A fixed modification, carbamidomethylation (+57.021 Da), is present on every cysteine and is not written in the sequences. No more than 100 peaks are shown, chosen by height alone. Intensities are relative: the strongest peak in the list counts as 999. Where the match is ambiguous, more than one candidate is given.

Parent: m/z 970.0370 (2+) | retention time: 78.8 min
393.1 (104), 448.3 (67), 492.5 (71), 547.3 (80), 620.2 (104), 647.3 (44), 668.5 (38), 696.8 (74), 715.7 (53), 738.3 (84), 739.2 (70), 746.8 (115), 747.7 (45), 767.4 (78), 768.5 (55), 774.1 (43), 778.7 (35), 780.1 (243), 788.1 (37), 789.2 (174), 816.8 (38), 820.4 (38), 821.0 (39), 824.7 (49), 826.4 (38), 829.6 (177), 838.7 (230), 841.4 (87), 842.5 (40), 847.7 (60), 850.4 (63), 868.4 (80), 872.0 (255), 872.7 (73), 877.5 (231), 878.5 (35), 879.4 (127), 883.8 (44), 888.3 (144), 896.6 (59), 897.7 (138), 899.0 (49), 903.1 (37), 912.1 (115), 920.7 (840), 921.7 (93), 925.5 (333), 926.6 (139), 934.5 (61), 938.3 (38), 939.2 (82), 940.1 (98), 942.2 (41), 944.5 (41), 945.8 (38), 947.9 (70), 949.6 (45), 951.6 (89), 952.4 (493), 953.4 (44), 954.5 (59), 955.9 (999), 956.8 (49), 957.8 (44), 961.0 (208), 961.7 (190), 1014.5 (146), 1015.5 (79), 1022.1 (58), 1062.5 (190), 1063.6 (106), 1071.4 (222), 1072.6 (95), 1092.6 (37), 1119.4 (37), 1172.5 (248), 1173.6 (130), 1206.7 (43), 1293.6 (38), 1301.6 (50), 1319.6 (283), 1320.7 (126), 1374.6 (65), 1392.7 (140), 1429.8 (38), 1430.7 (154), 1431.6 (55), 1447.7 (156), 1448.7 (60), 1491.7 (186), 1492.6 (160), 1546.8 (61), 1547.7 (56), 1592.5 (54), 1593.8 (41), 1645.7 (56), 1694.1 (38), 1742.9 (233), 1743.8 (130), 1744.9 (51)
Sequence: VPPVVQFTGHGSSVVTTVK (prob. 0.99)
Monoisotopic mass: 1938.0575 Da
Precursor mass error: +1.0 ppm
Matched intensity: 51%
Bonds covered: 14 of 18
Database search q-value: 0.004
Organism: Saccharomyces cerevisiae
Observed mass: 1938.059 Da
Order taken from the database: P3-V4, T16-K19
Annotation:
393.1  b4+
448.3  y4+
547.3  y5+
620.2  b6+
767.4  b7+
820.4  y8+
850.4  b8-H2O+
868.4  b8+
872.0  y17++
877.5  y9+
878.5  y9+ iso1
920.7  y18++
925.5  b9+
926.6  b9+ iso1
961.0  parent-H2O++
1014.5  y10+
1015.5  y10+ iso1
1062.5  b10+
1063.6  b10+ iso1
1071.4  y11+
1072.6  y11+ iso1
1119.4  b11+
1172.5  y12+
1173.6  y12+ iso1
1206.7  b12+
1293.6  b13+
1301.6  y13-H2O+
1319.6  y13+
1320.7  y13+ iso1
1374.6  b14-H2O+
1392.7  b14+
1430.7  y14-NH3+
1431.6  y14-NH3+ iso1
1447.7  y14+
1448.7  y14+ iso1
1491.7  b15+
1492.6  b15+ iso1
1546.8  y15+
1547.7  y15+ iso1
1742.9  y17+
1743.8  y17+ iso1

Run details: Species of origin: Saccharomyces cerevisiae. Sample conditions: run type: fraction series; material: mother cells; time: one synchronized cell cycle from virgin G1 cells; fraction: 24. Enzyme: trypsin. The mass spectrometer was LTQ Orbitrap. Fragment tolerance: 0.5 m/z.